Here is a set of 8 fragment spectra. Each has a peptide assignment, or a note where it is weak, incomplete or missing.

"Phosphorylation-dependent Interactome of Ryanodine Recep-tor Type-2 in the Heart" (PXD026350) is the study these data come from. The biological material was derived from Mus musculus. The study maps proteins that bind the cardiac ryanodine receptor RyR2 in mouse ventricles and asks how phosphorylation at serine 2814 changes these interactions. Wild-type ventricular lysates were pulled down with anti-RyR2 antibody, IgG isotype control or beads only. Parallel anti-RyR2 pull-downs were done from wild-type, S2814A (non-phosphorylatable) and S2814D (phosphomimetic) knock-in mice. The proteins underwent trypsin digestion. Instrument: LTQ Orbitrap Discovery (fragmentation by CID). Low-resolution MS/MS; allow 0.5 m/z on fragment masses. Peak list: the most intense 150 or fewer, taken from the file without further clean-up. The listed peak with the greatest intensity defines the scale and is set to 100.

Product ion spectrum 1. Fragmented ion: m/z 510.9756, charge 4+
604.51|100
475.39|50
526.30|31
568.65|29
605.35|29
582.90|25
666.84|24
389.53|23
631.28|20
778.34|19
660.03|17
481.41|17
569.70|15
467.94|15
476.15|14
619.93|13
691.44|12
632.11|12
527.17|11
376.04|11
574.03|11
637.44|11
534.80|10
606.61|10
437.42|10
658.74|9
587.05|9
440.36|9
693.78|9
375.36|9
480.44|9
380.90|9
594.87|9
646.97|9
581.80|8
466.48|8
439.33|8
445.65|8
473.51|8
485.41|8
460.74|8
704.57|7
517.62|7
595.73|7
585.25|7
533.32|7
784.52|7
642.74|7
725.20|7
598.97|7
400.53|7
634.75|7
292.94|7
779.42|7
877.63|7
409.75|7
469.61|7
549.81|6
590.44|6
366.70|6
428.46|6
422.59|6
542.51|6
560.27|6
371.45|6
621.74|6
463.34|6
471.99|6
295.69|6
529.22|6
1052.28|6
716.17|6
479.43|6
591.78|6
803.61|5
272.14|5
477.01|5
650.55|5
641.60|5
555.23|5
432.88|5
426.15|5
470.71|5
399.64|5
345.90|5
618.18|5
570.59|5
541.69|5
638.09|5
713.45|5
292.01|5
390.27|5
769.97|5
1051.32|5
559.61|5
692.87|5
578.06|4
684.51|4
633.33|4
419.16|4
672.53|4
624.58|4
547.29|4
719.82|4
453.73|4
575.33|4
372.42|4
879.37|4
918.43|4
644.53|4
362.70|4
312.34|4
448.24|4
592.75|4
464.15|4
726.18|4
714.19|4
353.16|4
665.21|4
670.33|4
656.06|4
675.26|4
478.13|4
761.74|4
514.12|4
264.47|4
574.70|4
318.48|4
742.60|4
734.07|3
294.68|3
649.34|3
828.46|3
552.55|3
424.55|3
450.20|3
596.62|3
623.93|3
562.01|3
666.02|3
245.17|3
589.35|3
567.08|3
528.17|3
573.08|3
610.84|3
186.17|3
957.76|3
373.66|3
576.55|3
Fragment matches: y(2) at 312.34, y(3) at 475.39, y(4) at 604.51, y(5) at 691.44, y(6) at 778.34, b(6)++ at 376.04, b(7) at 879.37, b(7)++ at 440.36, b(9)++ at 526.30, b(10)++ at 582.90, y(11)-H2O++ at 637.44, b(10)-H2O++ at 574.03, b(12)-H2O++ at 666.84, y(4) isotope at 605.35, y(6) isotope at 779.42
Matches:
  [+57.0215]-SHSHEDEDGIVSSEYHR [less likely]
  SHSH[+57.0215]EDEDGIVSSEYHR [less likely]
  SH[+57.0215]SHEDEDGIVSSEYHR [less likely]
  SHSHED[+57.0215]EDGIVSSEYHR [less likely]
Too few site-determining ions to place the modification firmly.

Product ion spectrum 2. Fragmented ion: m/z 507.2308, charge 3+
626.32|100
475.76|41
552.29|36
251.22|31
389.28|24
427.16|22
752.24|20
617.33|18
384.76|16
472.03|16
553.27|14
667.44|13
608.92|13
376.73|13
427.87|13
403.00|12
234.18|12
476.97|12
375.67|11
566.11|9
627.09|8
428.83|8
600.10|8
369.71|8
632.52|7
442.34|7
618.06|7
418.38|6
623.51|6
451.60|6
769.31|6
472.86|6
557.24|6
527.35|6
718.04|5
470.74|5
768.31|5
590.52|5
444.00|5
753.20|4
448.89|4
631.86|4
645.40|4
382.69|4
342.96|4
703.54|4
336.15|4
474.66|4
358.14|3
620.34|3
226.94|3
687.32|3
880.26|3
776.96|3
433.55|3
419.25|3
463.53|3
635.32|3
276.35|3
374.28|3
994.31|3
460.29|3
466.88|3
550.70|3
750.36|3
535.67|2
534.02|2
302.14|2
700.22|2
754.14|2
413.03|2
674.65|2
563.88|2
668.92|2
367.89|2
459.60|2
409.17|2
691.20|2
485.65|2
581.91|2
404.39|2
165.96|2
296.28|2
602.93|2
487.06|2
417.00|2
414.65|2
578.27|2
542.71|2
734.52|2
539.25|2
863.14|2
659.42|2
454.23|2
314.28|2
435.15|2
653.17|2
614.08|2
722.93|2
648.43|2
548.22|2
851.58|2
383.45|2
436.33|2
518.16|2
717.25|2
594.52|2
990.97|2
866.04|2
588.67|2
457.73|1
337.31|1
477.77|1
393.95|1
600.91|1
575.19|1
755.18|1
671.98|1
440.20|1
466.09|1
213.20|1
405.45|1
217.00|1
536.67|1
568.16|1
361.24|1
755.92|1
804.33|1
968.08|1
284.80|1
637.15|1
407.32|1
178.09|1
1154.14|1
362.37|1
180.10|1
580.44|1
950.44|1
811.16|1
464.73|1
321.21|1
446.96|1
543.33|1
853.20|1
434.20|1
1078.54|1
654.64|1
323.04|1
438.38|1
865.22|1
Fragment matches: y(3) at 389.28, y(4) at 552.29, y(5) at 667.44, y(6) at 768.31, y(6)++ at 384.76, y(7)++ at 442.34, y(11)++ at 635.32, b(2) at 251.22, b(7) at 752.24, b(7)++ at 376.73, b(8)++ at 427.16, b(10)++ at 566.11, b(12)++ at 687.32, y(6)-H2O++ at 375.67, y(11)-H2O++ at 626.32, b(2)-NH3 at 234.18, b(9)-H2O++ at 475.76, y(4) isotope at 553.27, b(7) isotope at 753.20
Matches:
  IHPSDSDTN[+0.9840]YNQK [almost certain]
Error: +7.8 ppm
Bonds covered: 7 of 12
Stretches of unproven order: I1-H2, P3-S6, N11-Q12

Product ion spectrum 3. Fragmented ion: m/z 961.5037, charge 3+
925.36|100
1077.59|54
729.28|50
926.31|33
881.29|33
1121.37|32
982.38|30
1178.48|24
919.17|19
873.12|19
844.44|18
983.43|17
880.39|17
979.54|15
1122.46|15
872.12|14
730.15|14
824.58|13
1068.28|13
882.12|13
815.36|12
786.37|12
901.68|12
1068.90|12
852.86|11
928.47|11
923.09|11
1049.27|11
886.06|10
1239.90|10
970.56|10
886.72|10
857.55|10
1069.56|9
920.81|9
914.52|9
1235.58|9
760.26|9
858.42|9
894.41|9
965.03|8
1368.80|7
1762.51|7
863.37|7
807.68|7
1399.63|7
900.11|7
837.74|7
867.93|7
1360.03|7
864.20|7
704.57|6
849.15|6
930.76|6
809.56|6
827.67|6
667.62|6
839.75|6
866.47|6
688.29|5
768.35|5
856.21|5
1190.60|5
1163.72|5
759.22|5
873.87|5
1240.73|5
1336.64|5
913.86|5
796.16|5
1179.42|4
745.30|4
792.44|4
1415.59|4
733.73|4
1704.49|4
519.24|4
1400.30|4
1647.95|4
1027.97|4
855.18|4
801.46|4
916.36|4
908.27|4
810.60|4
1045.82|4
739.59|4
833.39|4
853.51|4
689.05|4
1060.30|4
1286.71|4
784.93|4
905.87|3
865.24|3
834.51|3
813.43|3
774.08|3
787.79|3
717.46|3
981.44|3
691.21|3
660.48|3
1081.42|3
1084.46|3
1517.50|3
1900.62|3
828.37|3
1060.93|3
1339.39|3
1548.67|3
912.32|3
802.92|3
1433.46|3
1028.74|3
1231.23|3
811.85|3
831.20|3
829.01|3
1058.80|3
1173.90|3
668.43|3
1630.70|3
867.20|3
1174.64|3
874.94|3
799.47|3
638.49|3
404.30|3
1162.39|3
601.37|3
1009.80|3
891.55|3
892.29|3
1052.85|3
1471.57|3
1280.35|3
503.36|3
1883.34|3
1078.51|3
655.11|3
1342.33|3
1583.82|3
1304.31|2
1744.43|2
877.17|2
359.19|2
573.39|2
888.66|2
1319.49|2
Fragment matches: nothing assigned
Matches: no confident match

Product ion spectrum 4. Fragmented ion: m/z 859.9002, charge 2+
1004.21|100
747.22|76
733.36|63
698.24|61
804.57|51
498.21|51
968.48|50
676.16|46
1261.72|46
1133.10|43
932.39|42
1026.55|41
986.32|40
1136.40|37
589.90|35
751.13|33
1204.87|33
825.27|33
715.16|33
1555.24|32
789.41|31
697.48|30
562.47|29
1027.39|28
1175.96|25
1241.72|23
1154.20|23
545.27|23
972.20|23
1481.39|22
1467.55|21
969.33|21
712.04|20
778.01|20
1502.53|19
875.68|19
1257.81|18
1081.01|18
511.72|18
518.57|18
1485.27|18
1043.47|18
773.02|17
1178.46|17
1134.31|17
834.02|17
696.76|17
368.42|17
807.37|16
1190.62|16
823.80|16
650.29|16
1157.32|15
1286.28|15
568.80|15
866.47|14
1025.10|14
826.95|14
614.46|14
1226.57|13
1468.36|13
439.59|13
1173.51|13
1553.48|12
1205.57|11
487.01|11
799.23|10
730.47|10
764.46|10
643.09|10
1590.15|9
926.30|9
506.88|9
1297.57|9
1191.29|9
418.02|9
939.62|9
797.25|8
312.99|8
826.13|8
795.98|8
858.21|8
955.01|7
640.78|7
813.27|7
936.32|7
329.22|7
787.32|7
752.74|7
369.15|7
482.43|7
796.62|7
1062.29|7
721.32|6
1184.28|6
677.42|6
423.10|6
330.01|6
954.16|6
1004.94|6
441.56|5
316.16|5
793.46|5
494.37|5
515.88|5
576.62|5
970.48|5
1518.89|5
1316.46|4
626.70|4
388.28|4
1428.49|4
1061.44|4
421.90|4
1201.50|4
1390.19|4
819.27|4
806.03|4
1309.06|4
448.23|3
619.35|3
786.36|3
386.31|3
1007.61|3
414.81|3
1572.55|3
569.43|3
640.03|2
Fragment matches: y(6) at 676.16, y(7) at 747.22, y(9) at 1004.21, y(10) at 1190.62, y(11) at 1261.72, y(14)++ at 795.98, b(6) at 715.16, b(8) at 972.20, b(9) at 1043.47, b(10) at 1157.32, y(13)-NH3 at 1502.53, b(6)-NH3 at 698.24, b(8)-H2O at 954.16, b(13)-H2O at 1467.55, b(13)-H2O isotope at 1468.36
Matches:
  QAEEAE[+57.0215]EQANTNLSK [less likely]
  QAE[+57.0215]EAEEQANTNLSK [less likely]
  QAEE[+57.0215]AEEQANTNLSK [less likely]
Too few site-determining ions to place the modification firmly.

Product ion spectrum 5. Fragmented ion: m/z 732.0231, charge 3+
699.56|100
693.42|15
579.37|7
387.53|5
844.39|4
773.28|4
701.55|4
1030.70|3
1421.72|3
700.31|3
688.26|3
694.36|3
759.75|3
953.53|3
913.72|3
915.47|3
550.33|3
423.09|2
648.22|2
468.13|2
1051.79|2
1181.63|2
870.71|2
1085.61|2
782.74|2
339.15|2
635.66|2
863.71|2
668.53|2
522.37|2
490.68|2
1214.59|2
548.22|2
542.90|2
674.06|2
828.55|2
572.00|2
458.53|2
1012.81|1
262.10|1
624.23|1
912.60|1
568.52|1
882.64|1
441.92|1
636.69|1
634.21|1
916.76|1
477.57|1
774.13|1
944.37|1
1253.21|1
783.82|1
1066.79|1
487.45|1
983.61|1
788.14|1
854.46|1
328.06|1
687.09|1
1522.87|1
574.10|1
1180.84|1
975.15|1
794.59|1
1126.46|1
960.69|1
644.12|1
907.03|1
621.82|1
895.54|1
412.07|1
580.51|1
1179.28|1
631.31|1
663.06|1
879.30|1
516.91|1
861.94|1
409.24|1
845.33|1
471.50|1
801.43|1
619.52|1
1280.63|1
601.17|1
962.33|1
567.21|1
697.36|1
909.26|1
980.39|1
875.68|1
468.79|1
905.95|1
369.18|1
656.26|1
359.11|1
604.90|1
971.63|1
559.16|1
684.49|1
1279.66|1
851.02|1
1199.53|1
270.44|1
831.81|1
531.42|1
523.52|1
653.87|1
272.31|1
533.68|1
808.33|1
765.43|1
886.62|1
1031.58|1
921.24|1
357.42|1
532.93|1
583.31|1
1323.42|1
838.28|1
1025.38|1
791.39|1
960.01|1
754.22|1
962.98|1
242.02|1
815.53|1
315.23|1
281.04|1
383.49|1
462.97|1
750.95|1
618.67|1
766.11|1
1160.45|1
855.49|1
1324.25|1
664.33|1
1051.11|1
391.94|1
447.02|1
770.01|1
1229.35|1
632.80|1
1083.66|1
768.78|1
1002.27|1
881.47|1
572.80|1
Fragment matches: nothing assigned
Matches: none found

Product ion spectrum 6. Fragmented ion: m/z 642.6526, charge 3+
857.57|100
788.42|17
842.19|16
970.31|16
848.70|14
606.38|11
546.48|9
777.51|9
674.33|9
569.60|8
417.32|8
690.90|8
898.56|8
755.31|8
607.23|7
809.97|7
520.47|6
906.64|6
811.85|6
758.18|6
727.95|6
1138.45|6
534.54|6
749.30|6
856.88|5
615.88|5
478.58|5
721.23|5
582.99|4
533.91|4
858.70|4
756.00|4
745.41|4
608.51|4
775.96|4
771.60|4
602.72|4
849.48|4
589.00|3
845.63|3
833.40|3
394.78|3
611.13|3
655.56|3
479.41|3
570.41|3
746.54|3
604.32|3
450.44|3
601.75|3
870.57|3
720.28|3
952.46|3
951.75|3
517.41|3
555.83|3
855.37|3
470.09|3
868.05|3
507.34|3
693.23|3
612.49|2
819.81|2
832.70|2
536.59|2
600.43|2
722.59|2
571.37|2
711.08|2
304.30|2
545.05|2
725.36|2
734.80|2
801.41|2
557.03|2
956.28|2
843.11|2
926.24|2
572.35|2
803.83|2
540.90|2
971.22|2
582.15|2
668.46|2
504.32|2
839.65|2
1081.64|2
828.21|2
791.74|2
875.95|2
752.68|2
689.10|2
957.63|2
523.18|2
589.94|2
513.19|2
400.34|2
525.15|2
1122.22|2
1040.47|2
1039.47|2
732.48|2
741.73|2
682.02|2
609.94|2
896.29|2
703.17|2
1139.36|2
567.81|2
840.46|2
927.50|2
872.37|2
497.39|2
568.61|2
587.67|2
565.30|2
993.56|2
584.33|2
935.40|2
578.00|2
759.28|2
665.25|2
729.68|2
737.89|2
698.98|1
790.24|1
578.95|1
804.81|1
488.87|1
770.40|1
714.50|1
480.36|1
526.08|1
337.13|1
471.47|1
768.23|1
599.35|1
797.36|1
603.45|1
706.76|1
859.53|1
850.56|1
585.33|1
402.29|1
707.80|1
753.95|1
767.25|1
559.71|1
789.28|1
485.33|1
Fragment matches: y(2) at 304.30, y(3) at 417.32, y(4) at 546.48, y(5) at 674.33, y(6) at 788.42, y(14)++ at 857.57, b(7) at 855.37, b(8) at 970.31, b(10)++ at 569.60, y(14)-H2O++ or y(14)-NH3++ at 848.70, y(6) isotope at 789.28, b(8) isotope at 971.22
Matches:
  IVYGH[+57.0215]LDDPANQEIER [less likely]
  IVYGHLD[+57.0215]DPANQEIER [less likely]
Too few site-determining ions to place the modification firmly.

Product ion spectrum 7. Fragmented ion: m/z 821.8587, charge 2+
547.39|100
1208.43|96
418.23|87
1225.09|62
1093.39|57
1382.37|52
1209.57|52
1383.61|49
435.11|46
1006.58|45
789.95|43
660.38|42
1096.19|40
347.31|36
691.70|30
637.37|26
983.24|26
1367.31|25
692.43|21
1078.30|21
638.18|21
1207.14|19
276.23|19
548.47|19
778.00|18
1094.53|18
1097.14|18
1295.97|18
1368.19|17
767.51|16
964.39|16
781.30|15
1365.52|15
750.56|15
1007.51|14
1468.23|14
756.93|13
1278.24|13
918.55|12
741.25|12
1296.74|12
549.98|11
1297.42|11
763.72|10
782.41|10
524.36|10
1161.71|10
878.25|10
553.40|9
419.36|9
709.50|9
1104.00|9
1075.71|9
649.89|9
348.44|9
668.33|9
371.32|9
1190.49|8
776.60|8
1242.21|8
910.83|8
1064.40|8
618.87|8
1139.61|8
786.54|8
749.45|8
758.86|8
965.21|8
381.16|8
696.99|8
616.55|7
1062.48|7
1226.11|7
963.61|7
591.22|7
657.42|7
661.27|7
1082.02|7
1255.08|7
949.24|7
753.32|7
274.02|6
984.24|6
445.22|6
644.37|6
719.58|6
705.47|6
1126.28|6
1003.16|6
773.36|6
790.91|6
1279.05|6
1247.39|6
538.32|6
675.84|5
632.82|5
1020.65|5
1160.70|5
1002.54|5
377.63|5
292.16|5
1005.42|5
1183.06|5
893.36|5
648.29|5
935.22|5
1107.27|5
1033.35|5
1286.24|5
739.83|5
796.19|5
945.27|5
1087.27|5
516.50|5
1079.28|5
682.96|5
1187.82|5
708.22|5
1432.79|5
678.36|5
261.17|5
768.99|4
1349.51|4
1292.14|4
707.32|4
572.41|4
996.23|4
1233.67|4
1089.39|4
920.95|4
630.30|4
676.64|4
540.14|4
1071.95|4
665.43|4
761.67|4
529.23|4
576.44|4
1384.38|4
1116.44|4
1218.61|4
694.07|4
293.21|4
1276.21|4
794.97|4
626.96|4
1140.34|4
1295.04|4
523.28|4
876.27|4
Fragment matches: y(2) at 276.23, y(3) at 347.31, y(4) at 418.23, y(6) at 660.38, y(8) at 1006.58, y(9) at 1093.39, y(10) at 1208.43, y(11) at 1382.37, y(11)++ at 691.70, b(2) at 261.17, b(3) at 435.11, b(4) at 549.98, b(5) at 637.37, b(7) at 983.24, b(8) at 1096.19, b(11) at 1367.31, y(5)-H2O at 529.23, y(10)-H2O at 1190.49, y(11)-NH3 at 1365.52, b(8)-H2O at 1078.30, b(11)-H2O at 1349.51, y(5) or y(9)++ at 547.39, y(4) isotope at 419.36, y(6) isotope at 661.27, b(7) isotope at 984.24, y(8) isotope at 1007.51, b(8)-H2O isotope at 1079.28, y(9) isotope at 1094.53, b(8) isotope at 1097.14, y(10) isotope at 1209.57, b(11) isotope at 1368.19
Matches:
  M[+15.9949]LC[+71.0371]DSWC[+57.0215]IEAATR [highly likely]
Error: +4.8 ppm
Bonds covered: 9 of 12
Stretches of unproven order: M1-L2, W6-C7, T12-R13

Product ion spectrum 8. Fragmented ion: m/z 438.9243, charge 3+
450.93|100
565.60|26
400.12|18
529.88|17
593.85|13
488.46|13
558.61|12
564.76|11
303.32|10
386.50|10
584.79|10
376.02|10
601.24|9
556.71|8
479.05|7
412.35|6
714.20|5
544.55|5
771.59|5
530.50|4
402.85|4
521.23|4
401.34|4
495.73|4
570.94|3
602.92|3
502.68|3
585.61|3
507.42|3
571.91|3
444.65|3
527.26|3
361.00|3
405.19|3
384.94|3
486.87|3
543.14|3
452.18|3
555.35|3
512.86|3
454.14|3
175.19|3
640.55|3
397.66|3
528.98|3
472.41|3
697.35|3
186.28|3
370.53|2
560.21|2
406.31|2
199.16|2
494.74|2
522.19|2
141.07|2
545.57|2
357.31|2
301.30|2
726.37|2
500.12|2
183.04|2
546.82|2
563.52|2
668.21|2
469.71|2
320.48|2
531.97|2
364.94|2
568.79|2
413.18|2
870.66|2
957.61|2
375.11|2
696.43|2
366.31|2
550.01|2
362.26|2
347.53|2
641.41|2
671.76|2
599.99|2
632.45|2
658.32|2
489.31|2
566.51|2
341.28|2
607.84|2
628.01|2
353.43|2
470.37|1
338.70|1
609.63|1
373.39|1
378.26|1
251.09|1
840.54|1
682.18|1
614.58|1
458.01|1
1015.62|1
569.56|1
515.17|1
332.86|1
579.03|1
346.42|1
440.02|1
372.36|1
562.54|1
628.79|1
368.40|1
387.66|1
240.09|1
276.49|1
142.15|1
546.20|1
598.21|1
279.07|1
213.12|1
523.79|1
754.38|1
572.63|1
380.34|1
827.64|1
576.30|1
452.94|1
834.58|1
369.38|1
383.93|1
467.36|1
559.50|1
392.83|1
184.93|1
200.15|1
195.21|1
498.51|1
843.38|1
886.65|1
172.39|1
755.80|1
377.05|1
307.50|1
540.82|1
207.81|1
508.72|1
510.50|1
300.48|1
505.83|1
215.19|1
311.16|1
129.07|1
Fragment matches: nothing assigned
Matches: no confident match